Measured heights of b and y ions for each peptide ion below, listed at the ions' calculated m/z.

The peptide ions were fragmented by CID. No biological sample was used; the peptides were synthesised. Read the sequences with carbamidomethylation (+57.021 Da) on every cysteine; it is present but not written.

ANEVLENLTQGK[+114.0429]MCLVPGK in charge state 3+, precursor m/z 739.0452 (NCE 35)
{257.173, 1.0%} [y5²⁺]
{301.187, 99.0%} [y3]
{315.130, 17.0%} [b3]
{337.189, 2.0%} [y6²⁺]
{400.255, 12.0%} [y4]
{402.709, 4.0%} [y7²⁺]
{414.198, 17.0%} [b4]
{513.340, 6.0%} [y5]
{523.778, 6.0%} [y8²⁺]
{527.282, 16.0%} [b5]
{552.289, 41.0%} [y9²⁺]
{616.318, 12.0%} [y10²⁺]
{656.325, 25.0%} [b6]
{666.842, 34.0%} [y11²⁺]
{673.370, 30.0%} [y6]
{706.362, 21.0%} [b12²⁺]
{723.384, 13.0%} [y12²⁺]
{770.368, 10.0%} [b7]
{771.883, 9.0%} [b13²⁺]
{780.405, 18.0%} [y13²⁺]
{804.411, 24.0%} [y7]
{844.927, 77.0%} [y14²⁺]
{851.898, 8.0%} [b14²⁺]
{883.452, 17.0%} [b8]
{901.469, 92.0%} [y15²⁺]
{908.440, 16.0%} [b15²⁺]
{951.003, 49.0%} [y16²⁺]
{957.974, 100.0%} [b16²⁺]
{984.500, 8.0%} [b9]
{1006.501, 7.0%} [b17²⁺]
{1015.524, 35.0%} [y17²⁺]
{1035.011, 7.0%} [b18²⁺]
{1046.549, 2.0%} [y8]
{1072.546, 5.0%} [y18²⁺]
{1103.570, 5.0%} [y9]
{1112.558, 13.0%} [b10]
{1169.580, 4.0%} [b11]
{1231.629, 4.0%} [y10]
{1332.676, 2.0%} [y11]
{1411.718, 2.0%} [b12]

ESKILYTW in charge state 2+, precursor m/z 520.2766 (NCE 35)
{205.097, 100.0%} [y1]
{217.082, 3.5%} [b2]
{306.145, 95.3%} [y2]
{345.177, 2.4%} [b3]
{412.239, 4.7%} [y6²⁺]
{418.232, 7.1%} [b7²⁺]
{455.755, 4.7%} [y7²⁺]
{458.261, 4.7%} [b4]
{469.208, 72.9%} [y3]
{571.345, 17.7%} [b5]
{582.292, 14.1%} [y4]
{695.376, 5.9%} [y5]
{734.408, 11.8%} [b6]
{823.471, 3.5%} [y6]
{835.456, 52.9%} [b7]

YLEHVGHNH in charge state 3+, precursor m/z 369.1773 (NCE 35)
{135.563, 32.0%} [y2²⁺]
{156.077, 3.0%} [y1]
{232.604, 2.0%} [y4²⁺]
{270.120, 2.0%} [y2]
{277.155, 24.0%} [b2]
{282.138, 11.0%} [y5²⁺]
{321.666, 3.0%} [b5²⁺]
{350.177, 2.0%} [b6²⁺]
{350.667, 34.0%} [y6²⁺]
{406.197, 55.0%} [b3]
{407.179, 32.0%} [y3]
{415.189, 100.0%} [y7²⁺]
{418.706, 2.0%} [b7²⁺]
{464.200, 15.0%} [y4]
{471.731, 62.0%} [y8²⁺]
{475.728, 6.0%} [b8²⁺]
{543.256, 8.0%} [b4]
{563.268, 5.0%} [y5]

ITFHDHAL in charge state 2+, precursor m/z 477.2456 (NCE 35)
{203.139, 9.0%} [y2]
{215.139, 13.0%} [b2]
{228.116, 1.0%} [y4²⁺]
{296.646, 5.0%} [y5²⁺]
{340.198, 7.0%} [y3]
{362.207, 6.0%} [b3]
{370.180, 37.0%} [y6²⁺]
{376.180, 24.0%} [b6²⁺]
{411.698, 100.0%} [b7²⁺]
{420.704, 80.0%} [y7²⁺]
{455.225, 27.0%} [y4]
{499.266, 5.0%} [b4]
{592.284, 19.0%} [y5]
{614.293, 5.0%} [b5]
{739.352, 42.0%} [y6]
{751.352, 19.0%} [b6]
{822.389, 5.0%} [b7]
{840.400, 14.0%} [y7]

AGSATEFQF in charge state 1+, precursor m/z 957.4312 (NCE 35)
{294.145, 2.0%} [y2]
{388.183, 1.0%} [b5]
{441.213, 9.0%} [y3]
{517.225, 16.0%} [b6]
{570.256, 5.0%} [y4]
{664.294, 45.0%} [b7]
{671.304, 12.0%} [y5]
{742.341, 4.0%} [y6]
{792.352, 100.0%} [b8]
{829.373, 10.0%} [y7]
{886.394, 2.0%} [y8]

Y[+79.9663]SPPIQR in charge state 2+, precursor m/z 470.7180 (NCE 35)
{175.119, 2.0%} [y1]
{303.178, 10.0%} [y2]
{305.687, 100.0%} [y5²⁺]
{331.069, 12.0%} [b2]
{428.122, 1.0%} [b3]
{513.314, 9.0%} [y4]
{610.367, 29.0%} [y5]
{638.259, 2.0%} [b5]
{766.317, 4.0%} [b6]

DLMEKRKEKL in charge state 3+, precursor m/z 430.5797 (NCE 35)
{132.102, 1.0%} [y1]
{229.118, 8.0%} [b2]
{260.197, 2.0%} [y2]
{337.221, 3.0%} [y5²⁺]
{360.159, 3.0%} [b3]
{387.202, 11.0%} [b6²⁺]
{389.239, 2.0%} [y3]
{401.269, 46.0%} [y6²⁺]
{465.790, 38.0%} [y7²⁺]
{489.201, 4.0%} [b4]
{515.771, 2.0%} [b8²⁺]
{517.334, 2.0%} [y4]
{531.310, 100.0%} [y8²⁺]
{579.819, 34.0%} [b9²⁺]
{587.852, 7.0%} [y9²⁺]